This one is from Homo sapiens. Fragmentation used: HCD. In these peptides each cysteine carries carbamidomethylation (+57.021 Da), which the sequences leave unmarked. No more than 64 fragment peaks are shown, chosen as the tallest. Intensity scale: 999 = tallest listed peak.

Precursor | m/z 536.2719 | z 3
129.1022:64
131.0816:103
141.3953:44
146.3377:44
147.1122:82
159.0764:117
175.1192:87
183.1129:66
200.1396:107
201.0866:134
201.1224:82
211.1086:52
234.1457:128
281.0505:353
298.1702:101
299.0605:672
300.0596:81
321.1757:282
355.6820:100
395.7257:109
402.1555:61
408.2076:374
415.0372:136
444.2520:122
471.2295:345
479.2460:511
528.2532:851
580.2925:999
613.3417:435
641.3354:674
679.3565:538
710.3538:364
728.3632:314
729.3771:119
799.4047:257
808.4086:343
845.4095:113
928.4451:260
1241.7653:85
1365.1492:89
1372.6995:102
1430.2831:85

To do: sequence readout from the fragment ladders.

A neutral mass of 1605.794 Da follows from the precursor at m/z 536.2719 with charge 3+.

Here is the y series, read from the C-terminus and starting from water plus a proton (19.018):
y1 147.1122: +128.0944 = K
y2 234.1457: +87.0335 = S
y3 321.1757: +87.0300 = S
y4 408.2076: +87.0319 = S
y5 479.2460: +71.0384 = A
y6 580.2925: +101.0465 = T
y7 679.3565: +99.0640 = V
y8 808.4086: +129.0521 = E
Beyond the last y ion, up to the whole peptide (MH+): 798.39 = a gap, not read here

Take a proton (1.007) as the start and read the b series from the N-terminus:
b ion 471.2295: +470.2222 = a gap, not read here
b ion 528.2532: +57.0237 = G
b ion 641.3354: +113.0822 = L/I
b ion 728.3632: +87.0278 = S
b ion 799.4047: +71.0415 = A
b ion 928.4451: +129.0404 = E

Partial sequence: (470.2222 Da)GLSAEVTASSSK. Each L may be isoleucine.

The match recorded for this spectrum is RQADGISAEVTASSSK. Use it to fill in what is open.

The gap of 470.2222 is RQAD, calculated 470.224.
Calculated mass 1605.796 Da; observed 1605.794 Da.

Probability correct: 99%
Ion assignments: [(580.2925, "y6"), (528.2532, "b5"), (641.3354, "b6"), (679.3565, "y7"), (479.2460, "y5"), (613.3417, "a6"), (408.2076, "y4"), (710.3538, "b7-H2O"), (471.2295, "b4"), (808.4086, "y8"), (728.3632, "b7"), (321.1757, "y3"), (928.4451, "b9"), (799.4047, "b8"), (201.0866, "int. AE"), (234.1457, "y2"), (159.0764, "int. SA"), (131.0816, "int. SA-CO"), (355.6820, "b7-H2O^2+"), (147.1122, "y1"), (201.1224, "int. IS"), (183.1129, "int. IS-H2O"), (129.1022, "y1-H2O")]